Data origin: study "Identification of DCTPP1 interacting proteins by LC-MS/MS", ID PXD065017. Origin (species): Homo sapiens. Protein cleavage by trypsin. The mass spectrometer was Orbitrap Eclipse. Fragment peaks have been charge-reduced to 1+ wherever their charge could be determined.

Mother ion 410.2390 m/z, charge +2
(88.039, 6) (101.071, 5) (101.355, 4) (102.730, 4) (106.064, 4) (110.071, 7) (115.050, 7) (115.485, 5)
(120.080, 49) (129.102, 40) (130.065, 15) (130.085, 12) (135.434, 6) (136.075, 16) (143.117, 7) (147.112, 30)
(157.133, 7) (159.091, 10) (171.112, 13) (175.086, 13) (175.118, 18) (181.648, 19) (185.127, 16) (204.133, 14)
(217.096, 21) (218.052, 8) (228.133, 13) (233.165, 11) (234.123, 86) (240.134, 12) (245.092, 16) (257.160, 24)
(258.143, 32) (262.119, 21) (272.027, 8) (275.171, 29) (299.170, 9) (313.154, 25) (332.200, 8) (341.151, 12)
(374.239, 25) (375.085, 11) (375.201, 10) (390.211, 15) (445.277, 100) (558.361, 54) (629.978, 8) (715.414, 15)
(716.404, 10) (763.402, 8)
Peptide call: NFLAVQK (99%)
Modified residues: none
Molecular formula: C38H62N10O10
Theoretical neutral mass: 818.4650 Da
Bonds covered: 5 of 6
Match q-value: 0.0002
Protein: Abnormal spindle-like microcephaly-associated protein (ASPM, Q8IZT6)
Measured neutral mass: 818.463 Da
Residues whose order the peaks leave open: N1-F2
Assignments: 147.11 y1, 275.17 y2, 374.24 y3, 445.28 y4, 558.36 y5, 262.12 b2, 375.20 b3, 129.10 y1-H2O, 130.09 y1-NH3, 257.16 y2-H2O, 258.14 y2-NH3, 245.09 b2-NH3, 234.12 a2, 143.12 int(AV-CO), 157.13 int(LA-CO), 171.11 int(AV), 185.13 int(LA), 228.13 int(VQ), 299.17 int(AVQ), 101.07 Q immonium, 120.08 F immonium